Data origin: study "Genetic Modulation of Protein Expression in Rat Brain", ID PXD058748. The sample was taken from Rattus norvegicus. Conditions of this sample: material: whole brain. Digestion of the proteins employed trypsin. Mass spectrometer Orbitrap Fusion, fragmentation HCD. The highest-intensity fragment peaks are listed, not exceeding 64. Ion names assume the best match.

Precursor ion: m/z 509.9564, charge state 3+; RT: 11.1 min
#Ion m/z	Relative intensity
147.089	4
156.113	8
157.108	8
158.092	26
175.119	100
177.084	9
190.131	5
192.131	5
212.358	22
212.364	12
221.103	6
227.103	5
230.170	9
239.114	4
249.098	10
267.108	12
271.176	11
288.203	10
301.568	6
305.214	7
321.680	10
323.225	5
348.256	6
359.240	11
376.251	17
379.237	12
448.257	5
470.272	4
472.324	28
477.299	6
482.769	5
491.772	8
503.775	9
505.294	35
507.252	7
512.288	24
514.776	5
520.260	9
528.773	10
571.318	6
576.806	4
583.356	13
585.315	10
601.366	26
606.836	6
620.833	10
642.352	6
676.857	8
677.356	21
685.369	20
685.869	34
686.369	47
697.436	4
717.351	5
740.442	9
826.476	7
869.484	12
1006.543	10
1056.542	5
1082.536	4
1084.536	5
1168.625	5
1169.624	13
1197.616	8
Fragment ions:
mz,ion
175.119,y1
288.203,y2
359.240,y3
472.324,y4
601.366,y5
379.237,y6²⁺
512.288,y8²⁺
576.806,y9²⁺
376.251,b1
505.294,b2
642.352,b3
321.680,b3²⁺
1056.542,b6
528.773,b6²⁺
1169.624,b7
585.315,b7²⁺
620.833,b8²⁺
157.108,y1-H2O
158.092,y1-NH3
271.176,y2-NH3
583.356,y5-H2O
740.442,y6-NH3
869.484,y7-NH3
1006.543,y8-NH3
503.775,y8-NH3²⁺
520.260,b6-NH3²⁺
348.256,a1
477.299,a2
239.114,int. EH-CO
249.098,int. EH-H2O
267.108,int. EH
470.272,int. RELA
305.214,whole tag
Matches:
- [+304.2071]-AEHERELALR [near certain]
Explained intensity: 61%; Measured neutral mass: 1526.847 Da; Residues the ladder does not order: none